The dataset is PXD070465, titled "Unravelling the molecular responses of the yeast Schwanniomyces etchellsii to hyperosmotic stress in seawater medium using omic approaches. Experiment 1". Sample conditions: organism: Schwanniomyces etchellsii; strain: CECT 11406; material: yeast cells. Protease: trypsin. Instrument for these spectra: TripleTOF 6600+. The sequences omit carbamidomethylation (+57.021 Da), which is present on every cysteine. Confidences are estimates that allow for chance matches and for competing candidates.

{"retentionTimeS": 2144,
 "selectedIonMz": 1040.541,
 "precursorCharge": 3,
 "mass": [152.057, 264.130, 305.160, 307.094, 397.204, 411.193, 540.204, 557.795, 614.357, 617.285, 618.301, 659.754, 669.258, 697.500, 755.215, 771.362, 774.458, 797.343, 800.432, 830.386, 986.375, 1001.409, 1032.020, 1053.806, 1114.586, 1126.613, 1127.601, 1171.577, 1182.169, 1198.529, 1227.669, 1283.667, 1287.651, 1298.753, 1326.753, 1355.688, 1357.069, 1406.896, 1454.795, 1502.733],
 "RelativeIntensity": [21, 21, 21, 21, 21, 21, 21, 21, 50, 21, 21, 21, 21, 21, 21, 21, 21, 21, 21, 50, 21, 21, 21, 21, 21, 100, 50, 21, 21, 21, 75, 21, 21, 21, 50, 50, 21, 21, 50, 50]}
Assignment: LLYRVENPELVQYFGGDPEGLELALER, probable
PTMs: none | Formula: C142H219N35O44 | Monoisotopic mass: 3118.5975 Da | Share of listed intensity explained: 43% | Backbone bonds with an ion: 9 of 26 | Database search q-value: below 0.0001 | Order not shown by the fragments: L1-R4, V5-E6, N7-E9, G15-D17, P18-R27
Matched peaks:
b9++ 557.80
b6 774.46
b13-H2O++ 800.43
b9 1114.59
y10 1126.61
b10 1227.67
y23++ 1287.65
a11 1298.75
b11 1326.75
y13 1355.69
b12 1454.80
y14 1502.73